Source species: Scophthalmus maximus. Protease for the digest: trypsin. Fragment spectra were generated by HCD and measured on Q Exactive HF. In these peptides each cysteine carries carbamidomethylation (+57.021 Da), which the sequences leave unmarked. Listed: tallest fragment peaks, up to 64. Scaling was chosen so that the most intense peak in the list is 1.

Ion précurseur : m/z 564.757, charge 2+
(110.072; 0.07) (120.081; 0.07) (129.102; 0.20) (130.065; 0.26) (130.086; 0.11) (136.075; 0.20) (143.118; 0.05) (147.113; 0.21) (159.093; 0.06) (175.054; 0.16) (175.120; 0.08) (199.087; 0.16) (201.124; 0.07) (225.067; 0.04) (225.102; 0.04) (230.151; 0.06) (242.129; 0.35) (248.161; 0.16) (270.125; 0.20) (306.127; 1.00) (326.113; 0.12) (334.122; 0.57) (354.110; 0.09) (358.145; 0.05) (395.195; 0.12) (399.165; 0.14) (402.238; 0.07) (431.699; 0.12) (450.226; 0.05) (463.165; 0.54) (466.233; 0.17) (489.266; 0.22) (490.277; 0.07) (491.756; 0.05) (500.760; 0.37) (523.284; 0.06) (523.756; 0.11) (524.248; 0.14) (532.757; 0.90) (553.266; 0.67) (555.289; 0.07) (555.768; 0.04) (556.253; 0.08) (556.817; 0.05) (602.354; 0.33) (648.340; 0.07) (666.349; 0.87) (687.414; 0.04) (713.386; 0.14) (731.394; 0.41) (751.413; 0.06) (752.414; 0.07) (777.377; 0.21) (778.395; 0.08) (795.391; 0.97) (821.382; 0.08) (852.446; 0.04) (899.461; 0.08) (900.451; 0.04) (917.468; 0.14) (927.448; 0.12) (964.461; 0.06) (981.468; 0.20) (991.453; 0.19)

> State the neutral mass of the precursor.
1127.499 Da, calculated as (m/z − 1.00728) × 2.

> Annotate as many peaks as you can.
- y1, 147.113
- y2, 248.161
- y3, 395.195
- y4, 466.233
- y5, 553.266
- y6, 666.349
- y7, 795.391
- y8, 981.468
- b2, 334.122
- b3, 463.165
- y1-H2O, 129.102
- y1-NH3, 130.086
- y2-H2O, 230.151
- y4-CH4SO, 402.238
- y5-CH4SO, 489.266
- y6-CH4SO, 602.354
- y6-H2O, 648.340
- y7-CH4SO, 731.394
- y7-H2O, 777.377
- y8-CH4SO, 917.468
- b2-CH4SO, 270.125
- b3-CH4SO, 399.165
- a2, 306.127
- parent-CH4SO(2+), 532.757
- internal LS, 201.124
- imm. W, 159.093

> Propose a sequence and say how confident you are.
M[Oxidation]WELSAM[Oxidation]TK
Posterior probability: 0.99

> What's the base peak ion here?
m/z 306.127 is labelled a2, which refers to the first 2 residues (MW), charge 1+, minus CO.

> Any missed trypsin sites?
Missed cleavages: none.